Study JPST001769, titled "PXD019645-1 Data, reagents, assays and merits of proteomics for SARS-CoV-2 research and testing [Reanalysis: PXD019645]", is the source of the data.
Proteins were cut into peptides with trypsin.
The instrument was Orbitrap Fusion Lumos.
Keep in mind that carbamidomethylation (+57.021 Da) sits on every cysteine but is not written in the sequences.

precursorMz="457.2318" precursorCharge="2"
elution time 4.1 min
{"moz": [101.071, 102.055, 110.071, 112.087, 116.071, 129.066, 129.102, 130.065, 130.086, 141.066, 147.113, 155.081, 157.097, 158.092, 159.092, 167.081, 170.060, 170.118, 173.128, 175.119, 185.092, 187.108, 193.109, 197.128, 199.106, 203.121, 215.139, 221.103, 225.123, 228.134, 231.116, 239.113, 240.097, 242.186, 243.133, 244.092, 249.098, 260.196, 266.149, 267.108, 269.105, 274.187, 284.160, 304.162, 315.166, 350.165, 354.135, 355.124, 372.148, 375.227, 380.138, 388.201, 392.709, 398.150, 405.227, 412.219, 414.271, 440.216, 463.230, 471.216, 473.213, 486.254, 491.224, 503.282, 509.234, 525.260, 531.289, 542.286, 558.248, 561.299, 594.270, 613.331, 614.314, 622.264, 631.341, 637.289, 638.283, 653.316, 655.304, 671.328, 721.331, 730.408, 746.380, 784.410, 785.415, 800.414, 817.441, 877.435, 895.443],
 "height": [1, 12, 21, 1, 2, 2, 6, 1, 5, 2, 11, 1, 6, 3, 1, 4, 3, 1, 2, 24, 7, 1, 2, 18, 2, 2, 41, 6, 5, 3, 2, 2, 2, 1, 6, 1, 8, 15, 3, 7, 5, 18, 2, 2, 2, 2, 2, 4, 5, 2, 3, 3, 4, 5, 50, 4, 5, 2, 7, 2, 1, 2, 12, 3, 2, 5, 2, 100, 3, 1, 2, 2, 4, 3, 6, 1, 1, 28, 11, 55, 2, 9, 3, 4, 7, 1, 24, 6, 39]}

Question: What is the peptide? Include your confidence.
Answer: ELEHMVR (99%)

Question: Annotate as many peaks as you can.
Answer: {"175.119": "y1", "274.187": "y2", "405.227": "y3", "542.286": "y4", "671.328": "y5", "784.410": "y6", "392.709": "y6(2+)", "243.133": "b2", "509.234": "b4", "158.092": "y1-NH3", "388.201": "y3-NH3", "525.260": "y4-NH3", "653.316": "y5-H2O", "225.123": "b2-H2O", "491.224": "b4-H2O", "622.264": "b5-H2O", "721.331": "b6-H2O", "102.055": "a1", "215.139": "a2", "203.121": "int(MV-CO)", "231.116": "int(MV)", "239.113": "int(EH-CO)", "249.098": "int(EH-H2O)", "267.108": "int(EH)", "269.105": "int(HM)", "380.138": "int(EHM-H2O)", "398.150": "int(EHM)", "110.071": "H immonium", "112.087": "R-NH3 immonium"}

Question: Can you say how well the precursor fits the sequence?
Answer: The calculated m/z comes out at 457.2316, for an error of +0.3 ppm.

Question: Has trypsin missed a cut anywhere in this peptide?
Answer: There are none.

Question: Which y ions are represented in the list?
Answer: y1, y2, y3, y4, y5 and y6.

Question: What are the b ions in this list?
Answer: b2 and b4.